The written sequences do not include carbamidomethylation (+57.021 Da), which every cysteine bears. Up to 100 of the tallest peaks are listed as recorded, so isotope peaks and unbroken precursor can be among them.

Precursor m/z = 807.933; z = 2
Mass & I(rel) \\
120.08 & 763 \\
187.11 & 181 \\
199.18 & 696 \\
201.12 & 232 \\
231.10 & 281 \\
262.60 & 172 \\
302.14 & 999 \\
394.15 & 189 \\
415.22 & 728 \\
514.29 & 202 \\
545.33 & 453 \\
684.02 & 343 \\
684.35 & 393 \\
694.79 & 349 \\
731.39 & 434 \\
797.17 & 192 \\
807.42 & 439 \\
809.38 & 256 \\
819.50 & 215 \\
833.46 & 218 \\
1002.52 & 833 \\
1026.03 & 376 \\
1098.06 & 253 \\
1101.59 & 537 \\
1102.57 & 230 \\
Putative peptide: SVDIVVGDVGEPSTLK, highly likely
Molecular formula: C70H119N17O26
Calculated monoisotopic mass: 1613.8512 Da
Backbone bonds with an ion: 7 of 15
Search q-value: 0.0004
Peaks accounted for: y5 = 545.33 | y7 = 731.39 | y10 = 1002.52 | y11 = 1101.59 | b2 = 187.11 | b3 = 302.14 | b4 = 415.22 | b5 = 514.29

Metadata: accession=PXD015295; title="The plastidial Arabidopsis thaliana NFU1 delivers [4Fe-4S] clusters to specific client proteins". The material is from Arabidopsis thaliana. Sample details: material: seedlings; time: 14 days; extract: anti-GFP co-immunoprecipitate. Proteolysis: trypsin. The instrument was Q Exactive. Where isotope peaks gave a fragment's charge, it was converted to its singly charged m/z.